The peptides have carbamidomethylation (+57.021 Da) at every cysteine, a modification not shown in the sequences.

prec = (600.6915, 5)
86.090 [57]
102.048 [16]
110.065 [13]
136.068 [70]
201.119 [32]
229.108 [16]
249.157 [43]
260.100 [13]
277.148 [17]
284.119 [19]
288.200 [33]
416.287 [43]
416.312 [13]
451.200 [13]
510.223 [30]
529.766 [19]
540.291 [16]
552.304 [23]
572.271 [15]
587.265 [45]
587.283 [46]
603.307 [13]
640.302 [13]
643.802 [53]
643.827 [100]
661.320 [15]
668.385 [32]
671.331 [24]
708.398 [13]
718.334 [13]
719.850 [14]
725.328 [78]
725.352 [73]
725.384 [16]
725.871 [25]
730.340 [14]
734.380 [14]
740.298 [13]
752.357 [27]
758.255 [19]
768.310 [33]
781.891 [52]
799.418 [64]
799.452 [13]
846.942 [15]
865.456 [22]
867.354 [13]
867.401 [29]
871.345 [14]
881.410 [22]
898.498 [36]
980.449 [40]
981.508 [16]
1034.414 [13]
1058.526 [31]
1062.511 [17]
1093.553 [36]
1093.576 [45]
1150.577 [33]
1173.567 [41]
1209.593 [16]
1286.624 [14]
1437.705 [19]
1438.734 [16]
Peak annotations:
m/z 668.39: y5+
m/z 799.42: y6+
m/z 898.50: y7+
m/z 1058.53: y8+
m/z 529.77: y8++
m/z 1173.57: y9+
m/z 587.28: y9++
m/z 1286.62: y10+
m/z 643.83: y10++
m/z 725.35: y11++
m/z 781.89: y12++
m/z 768.31: b7+
m/z 867.40: b8+
m/z 1093.55: b10+
m/z 1150.58: b11+
m/z 1437.71: b14+
Proposed peptide: VEESGEHVILGTGELYLDCVMHDLRK (0.90)
Mods: only the fixed ones; Error: -10.6 ppm; Cleavages seen: 12 of 25; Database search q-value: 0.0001; Source protein: 116 kDa U5 small nuclear ribonucleoprotein component (EFTUD2, Q15029); Location: 621-646; Protein's organism: Homo sapiens; Precursor neutral mass: 2998.421 Da

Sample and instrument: The biological source of the sample is Homo sapiens. Recorded for this sample: strain: induced pluripotent stem cell line 606A1, passage 46; material: cell lysate. Proteolytic enzyme: trypsin. Acquisition was done on TripleTOF 5600.